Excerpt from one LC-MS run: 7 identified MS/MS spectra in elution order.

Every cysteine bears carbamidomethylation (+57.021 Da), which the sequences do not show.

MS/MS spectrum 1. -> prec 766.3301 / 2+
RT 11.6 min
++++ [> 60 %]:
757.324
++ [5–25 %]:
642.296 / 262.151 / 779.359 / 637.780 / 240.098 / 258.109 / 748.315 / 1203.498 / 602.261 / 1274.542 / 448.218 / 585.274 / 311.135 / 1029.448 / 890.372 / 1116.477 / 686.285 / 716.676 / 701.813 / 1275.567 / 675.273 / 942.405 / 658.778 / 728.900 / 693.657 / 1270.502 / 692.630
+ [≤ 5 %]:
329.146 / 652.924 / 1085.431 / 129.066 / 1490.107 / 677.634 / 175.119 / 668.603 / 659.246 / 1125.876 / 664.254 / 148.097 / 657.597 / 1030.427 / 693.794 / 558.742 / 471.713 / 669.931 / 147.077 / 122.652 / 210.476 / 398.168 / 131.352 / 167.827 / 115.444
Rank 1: EQASSSYHGHGESR
Confidence in the match: confident
Identified fragments:
175.119  y1
262.151  y2
448.218  y4
585.274  y5
642.296  y6
779.359  y7
942.405  y8
471.713  y8++
1029.448  y9
1116.477  y10
558.742  y10++
1203.498  y11
602.261  y11++
1274.542  y12
637.780  y12++
701.813  y13++
258.109  b2
329.146  b3
890.372  b8
1270.502  b12
240.098  b2-H2O
311.135  b3-H2O
398.168  b4-H2O
757.324  prec-H2O++

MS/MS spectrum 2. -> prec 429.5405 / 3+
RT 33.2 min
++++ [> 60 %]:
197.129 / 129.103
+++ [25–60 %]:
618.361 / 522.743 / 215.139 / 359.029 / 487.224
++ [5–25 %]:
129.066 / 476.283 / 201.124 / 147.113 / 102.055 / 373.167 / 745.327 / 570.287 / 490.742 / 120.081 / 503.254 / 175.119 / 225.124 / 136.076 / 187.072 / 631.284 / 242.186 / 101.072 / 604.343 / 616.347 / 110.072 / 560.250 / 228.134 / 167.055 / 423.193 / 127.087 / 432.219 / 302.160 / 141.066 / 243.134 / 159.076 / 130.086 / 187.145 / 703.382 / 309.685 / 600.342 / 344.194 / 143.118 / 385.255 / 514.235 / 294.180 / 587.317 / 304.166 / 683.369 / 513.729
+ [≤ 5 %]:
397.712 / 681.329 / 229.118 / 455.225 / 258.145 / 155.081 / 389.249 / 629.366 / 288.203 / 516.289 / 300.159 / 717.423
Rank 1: EIADLNAHM[+15.9949]EK
Confidence in the match: confident
Identified fragments:
147.113  y1
423.193  y3
560.250  y4
631.284  y5
745.327  y6
373.167  y6++
487.224  y8++
522.743  y9++
243.134  b2
129.103  y1-H2O
130.086  y1-NH3
258.145  y2-H2O
681.329  y6-CH4SO
455.225  y8-CH4SO++
490.742  y9-CH4SO++
514.235  y9-NH3++
225.124  b2-H2O
102.055  a1
215.139  a2
110.072  imm. H

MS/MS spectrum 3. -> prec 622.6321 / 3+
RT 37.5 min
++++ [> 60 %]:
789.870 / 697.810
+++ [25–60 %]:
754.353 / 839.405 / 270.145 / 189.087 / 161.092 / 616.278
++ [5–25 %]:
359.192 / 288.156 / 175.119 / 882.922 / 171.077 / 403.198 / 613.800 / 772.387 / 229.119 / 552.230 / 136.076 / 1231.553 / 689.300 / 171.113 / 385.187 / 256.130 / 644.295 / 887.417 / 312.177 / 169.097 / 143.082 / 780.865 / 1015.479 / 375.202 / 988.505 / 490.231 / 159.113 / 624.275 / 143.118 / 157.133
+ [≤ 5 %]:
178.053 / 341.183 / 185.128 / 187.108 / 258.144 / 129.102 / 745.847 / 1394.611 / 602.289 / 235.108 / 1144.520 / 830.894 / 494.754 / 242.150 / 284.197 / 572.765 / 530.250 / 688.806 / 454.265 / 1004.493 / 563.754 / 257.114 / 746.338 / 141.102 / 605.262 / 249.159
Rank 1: TSVAIYSEQDKNSMHR
Confidence in the match: confident
Identified fragments:
175.119  y1
312.177  y2
530.250  y4
644.295  y5
772.387  y6
887.417  y7
1015.479  y8
1144.520  y9
572.765  y9++
1231.553  y10
616.278  y10++
1394.611  y11
697.810  y11++
754.353  y12++
789.870  y13++
839.405  y14++
882.922  y15++
189.087  b2
288.156  b3
359.192  b4
257.114  y4-NH3++
563.754  y9-H2O++
688.806  y11-H2O++
689.300  y11-NH3++
780.865  y13-H2O++
830.894  y14-NH3++
171.077  b2-H2O
270.145  b3-H2O
341.183  b4-H2O
454.265  b5-H2O
161.092  a2
143.118  int VA-CO
157.133  int AI-CO
159.113  int SV-CO
169.097  int SV-H2O
171.113  int VA
185.128  int AI
187.108  int SV
258.144  int SVA
284.197  int VAI
136.076  imm. Y

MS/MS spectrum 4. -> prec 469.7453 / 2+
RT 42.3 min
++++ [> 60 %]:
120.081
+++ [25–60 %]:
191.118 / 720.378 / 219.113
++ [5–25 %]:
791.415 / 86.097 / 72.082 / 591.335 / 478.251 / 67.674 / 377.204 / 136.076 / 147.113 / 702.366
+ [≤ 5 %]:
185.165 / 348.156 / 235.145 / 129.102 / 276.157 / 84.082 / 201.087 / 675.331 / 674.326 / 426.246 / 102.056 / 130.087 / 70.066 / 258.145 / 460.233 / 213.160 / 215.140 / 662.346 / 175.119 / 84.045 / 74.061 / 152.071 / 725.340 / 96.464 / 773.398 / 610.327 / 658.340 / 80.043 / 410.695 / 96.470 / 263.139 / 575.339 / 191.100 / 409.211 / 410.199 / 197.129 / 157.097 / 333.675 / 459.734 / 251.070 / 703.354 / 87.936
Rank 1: FAELTTEK
Confidence in the match: confident
Identified fragments:
147.113  y1
276.157  y2
377.204  y3
478.251  y4
591.335  y5
720.378  y6
791.415  y7
219.113  b2
348.156  b3
129.102  y1-H2O
130.087  y1-NH3
258.145  y2-H2O
702.366  y6-H2O
703.354  y6-NH3
773.398  y7-H2O
191.118  a2
197.129  int LT-H2O
201.087  int AE
215.140  int LT
74.061  imm. T
84.045  imm. E-H2O
84.082  imm. K-NH3
86.097  imm. L/I
102.056  imm. E
120.081  imm. F

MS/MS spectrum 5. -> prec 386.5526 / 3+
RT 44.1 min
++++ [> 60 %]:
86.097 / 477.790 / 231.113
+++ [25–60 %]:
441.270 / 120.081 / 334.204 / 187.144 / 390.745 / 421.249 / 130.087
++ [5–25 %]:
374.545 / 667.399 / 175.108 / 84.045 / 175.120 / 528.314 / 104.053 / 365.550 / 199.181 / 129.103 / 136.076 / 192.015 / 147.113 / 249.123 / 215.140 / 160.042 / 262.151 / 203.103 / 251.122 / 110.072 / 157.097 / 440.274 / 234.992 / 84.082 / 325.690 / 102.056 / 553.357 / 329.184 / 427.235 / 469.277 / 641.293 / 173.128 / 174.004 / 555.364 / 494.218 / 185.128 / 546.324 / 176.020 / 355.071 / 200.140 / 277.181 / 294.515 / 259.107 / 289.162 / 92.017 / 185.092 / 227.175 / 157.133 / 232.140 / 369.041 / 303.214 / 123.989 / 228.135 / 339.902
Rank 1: EFTINLHKR
Confidence in the match: confident
Identified fragments:
175.120  y1
303.214  y2
440.274  y3
553.357  y4
277.181  y4++
667.399  y5
334.204  y5++
390.745  y6++
441.270  y7++
294.515  y7+++
325.690  y5-NH3++
259.107  b2-H2O
102.056  a1
249.123  a2
329.184  int TIN
84.045  imm. E-H2O
84.082  imm. K-NH3
86.097  imm. L/I
110.072  imm. H
120.081  imm. F

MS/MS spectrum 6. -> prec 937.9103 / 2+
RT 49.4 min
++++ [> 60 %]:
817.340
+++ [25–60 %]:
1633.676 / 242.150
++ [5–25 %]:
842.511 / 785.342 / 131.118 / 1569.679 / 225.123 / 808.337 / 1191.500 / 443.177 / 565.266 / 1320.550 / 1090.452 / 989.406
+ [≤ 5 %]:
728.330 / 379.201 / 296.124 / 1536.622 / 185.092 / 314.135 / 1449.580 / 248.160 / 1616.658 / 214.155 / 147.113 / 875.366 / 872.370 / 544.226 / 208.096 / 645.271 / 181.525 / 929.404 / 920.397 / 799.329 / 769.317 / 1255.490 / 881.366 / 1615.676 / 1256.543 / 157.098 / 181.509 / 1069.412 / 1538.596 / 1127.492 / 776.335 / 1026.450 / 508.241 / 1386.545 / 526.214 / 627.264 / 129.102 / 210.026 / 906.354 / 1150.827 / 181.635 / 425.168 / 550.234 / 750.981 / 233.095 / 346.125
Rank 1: IQPSEETTNM[+15.9949]YGEMTK
Confidence in the match: confident
Identified fragments:
147.113  y1
248.160  y2
379.201  y3
508.241  y4
565.266  y5
728.330  y6
875.366  y7
989.406  y8
1090.452  y9
1191.500  y10
1320.550  y11
1449.580  y12
1536.622  y13
1633.676  y14
817.340  y14++
881.366  y15++
242.150  b2
129.102  y1-H2O
1026.450  y9-CH4SO
1256.543  y11-CH4SO
1569.679  y14-CH4SO
1615.676  y14-H2O
1616.658  y14-NH3
785.342  y14-CH4SO++
808.337  y14-H2O++
872.370  y15-H2O++
225.123  b2-NH3
214.155  a2
929.404  prec-NH3++
157.098  int PS-CO
185.092  int PS
233.095  int MT
296.124  int PSE-H2O
314.135  int PSE
346.125  int SEE
443.177  int PSEE
544.226  int PSEET
645.271  int PSEETT

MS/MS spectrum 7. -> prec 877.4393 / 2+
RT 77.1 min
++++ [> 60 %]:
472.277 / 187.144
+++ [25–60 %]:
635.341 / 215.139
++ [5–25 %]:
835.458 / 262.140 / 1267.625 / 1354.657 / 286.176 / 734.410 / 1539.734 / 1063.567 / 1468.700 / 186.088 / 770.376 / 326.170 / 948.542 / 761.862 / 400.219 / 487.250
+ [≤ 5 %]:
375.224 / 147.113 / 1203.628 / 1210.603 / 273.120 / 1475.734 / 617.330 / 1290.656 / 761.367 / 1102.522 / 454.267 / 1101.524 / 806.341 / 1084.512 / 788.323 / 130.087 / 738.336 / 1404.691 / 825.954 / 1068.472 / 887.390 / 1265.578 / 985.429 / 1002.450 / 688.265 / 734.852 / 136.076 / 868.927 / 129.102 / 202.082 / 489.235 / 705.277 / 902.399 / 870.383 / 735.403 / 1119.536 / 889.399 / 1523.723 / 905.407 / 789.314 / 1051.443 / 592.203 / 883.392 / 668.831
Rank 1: TIANSGM[+15.9949]DLTVYPLDK
Confidence in the match: confident
Identified fragments:
147.113  y1
262.140  y2
375.224  y3
472.277  y4
635.341  y5
734.410  y6
835.458  y7
948.542  y8
1063.567  y9
1210.603  y10
1267.625  y11
1354.657  y12
1468.700  y13
734.852  y13++
1539.734  y14
770.376  y14++
215.139  b2
286.176  b3
400.219  b4
487.250  b5
806.341  b8
1119.536  b11
129.102  y1-H2O
130.087  y1-NH3
454.267  y4-H2O
617.330  y5-H2O
1203.628  y11-CH4SO
1290.656  y12-CH4SO
668.831  y12-H2O++
1475.734  y14-CH4SO
761.367  y14-H2O++
761.862  y14-NH3++
788.323  b8-H2O
789.314  b8-NH3
902.399  b9-NH3
1002.450  b10-H2O
1101.524  b11-H2O
1265.578  b12-NH3
187.144  a2
868.927  prec-NH3++
186.088  int AN
202.082  int NS
273.120  int ANS
326.170  int PLD
489.235  int YPLD
136.076  imm. Y
1102.522  b11-H2O isotope

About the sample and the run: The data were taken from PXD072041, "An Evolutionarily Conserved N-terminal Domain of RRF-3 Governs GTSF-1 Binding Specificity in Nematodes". Species listed for the study: Caenorhabditis briggsae and Pristionchus pacificus. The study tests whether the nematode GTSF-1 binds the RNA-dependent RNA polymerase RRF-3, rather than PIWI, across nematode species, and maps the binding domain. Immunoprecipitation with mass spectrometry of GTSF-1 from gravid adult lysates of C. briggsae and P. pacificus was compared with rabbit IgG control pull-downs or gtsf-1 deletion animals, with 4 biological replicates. Recorded for this sample: material: whole animals (gravid adults); genotype: wild type; treatment: IgG control (rabbit IgG); time: adult; extract: immunoprecipitation. The enzyme used for digestion was trypsin. The mass spectrometer used was Q Exactive Plus, with HCD as the fragmentation method.